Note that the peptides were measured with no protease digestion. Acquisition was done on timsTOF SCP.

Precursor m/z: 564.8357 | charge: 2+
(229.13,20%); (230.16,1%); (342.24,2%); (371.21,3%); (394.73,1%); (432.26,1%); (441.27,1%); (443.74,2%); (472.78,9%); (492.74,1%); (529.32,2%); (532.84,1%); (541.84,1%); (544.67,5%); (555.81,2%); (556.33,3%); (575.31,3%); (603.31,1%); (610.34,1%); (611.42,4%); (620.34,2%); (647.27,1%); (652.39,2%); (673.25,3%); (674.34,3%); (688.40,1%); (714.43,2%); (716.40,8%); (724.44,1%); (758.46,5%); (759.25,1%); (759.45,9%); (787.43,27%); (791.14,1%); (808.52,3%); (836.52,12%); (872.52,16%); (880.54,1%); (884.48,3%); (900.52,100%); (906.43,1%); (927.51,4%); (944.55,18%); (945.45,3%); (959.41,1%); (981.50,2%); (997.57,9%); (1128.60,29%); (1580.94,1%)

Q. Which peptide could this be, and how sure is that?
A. ALWM[+15.9949]RLLPL, 0.99

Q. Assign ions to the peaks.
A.
* 342.24 = y3
* 611.42 = y5
* 758.46 = y6
* 944.55 = y7
* 472.78 = y7(2+)
* 529.32 = y8(2+)
* 371.21 = b3
* 674.34 = b5
* 787.43 = b6
* 900.52 = b7
* 997.57 = b8
* 880.54 = y7-CH4SO
* 927.51 = y7-NH3
* 610.34 = b5-CH4SO
* 836.52 = b7-CH4SO
* 759.45 = a6
* 872.52 = a7
* 532.84 = precursor-CH4SO(2+)
* 556.33 = precursor-NH3(2+)
* 603.31 = int. LWM[+15.9949]R

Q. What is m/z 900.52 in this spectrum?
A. The signal at m/z 900.52 is annotated b7: the first 7 residues (ALWMRLL), charge 1+.

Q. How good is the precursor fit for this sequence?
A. The expected m/z is 564.8335, making the error +3.8 ppm.

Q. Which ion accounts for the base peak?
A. m/z 900.52, ion b7, the first 7 residues (ALWMRLL), charge 1+.